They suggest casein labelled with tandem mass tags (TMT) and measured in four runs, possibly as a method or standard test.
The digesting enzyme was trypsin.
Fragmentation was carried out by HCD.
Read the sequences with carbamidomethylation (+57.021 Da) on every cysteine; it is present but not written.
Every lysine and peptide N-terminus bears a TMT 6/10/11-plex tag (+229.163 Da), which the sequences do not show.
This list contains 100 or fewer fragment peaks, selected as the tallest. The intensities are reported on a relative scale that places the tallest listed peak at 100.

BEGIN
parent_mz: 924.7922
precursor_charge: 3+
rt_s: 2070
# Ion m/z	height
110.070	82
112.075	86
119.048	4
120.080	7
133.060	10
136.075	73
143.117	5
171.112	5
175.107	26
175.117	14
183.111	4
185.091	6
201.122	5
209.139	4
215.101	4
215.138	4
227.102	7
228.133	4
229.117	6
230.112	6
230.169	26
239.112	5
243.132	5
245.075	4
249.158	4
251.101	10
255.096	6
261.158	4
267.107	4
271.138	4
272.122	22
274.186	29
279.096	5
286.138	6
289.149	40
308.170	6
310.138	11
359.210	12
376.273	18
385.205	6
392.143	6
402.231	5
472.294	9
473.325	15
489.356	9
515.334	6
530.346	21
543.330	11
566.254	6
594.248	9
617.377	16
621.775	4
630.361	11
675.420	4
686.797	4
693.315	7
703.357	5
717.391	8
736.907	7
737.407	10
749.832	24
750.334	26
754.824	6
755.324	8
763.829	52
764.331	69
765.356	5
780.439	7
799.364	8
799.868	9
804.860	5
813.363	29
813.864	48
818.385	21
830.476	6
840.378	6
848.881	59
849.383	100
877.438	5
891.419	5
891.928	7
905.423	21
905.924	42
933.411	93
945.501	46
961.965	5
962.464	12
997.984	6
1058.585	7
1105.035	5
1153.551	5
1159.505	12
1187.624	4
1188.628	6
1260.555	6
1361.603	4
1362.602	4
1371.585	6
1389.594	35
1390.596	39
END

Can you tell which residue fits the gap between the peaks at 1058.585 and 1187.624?
The spacing of 129.039 matches glutamate (E), whose residue mass is 129.043.

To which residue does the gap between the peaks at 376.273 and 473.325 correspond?
The observed gap, 97.052, agrees with the residue mass of proline (P), 97.053.

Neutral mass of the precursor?
2771.355 Da, calculated as (m/z − 1.00728) × 3.

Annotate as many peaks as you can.
y1 (376.27) | y2 (473.33) | y3 (530.35) | y4 (617.38) | y5 (780.44) | y8 (1153.55) | b3 (515.33) | b4 (630.36) | b5 (717.39) | b6 (830.48) | b7 (945.50) | b8 (1058.59) | b9 (1187.62) | y13-NH3²⁺ (849.38) | y14-NH3²⁺ (905.92) | Imm-Y (136.08) | intact tag (230.17)

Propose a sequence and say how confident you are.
{"SVVDSLDIESMTIEDEYSGPK": 0.99}

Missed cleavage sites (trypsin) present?
No missed cleavages.

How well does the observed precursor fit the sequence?
The expected m/z is 924.8016, making the error -10.1 ppm.

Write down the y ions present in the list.
y1, y2, y3, y4, y5 and y8.

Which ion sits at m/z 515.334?
The peak at m/z 515.334 is assigned to b3, which represents the first 3 residues (SVV), charge 1+.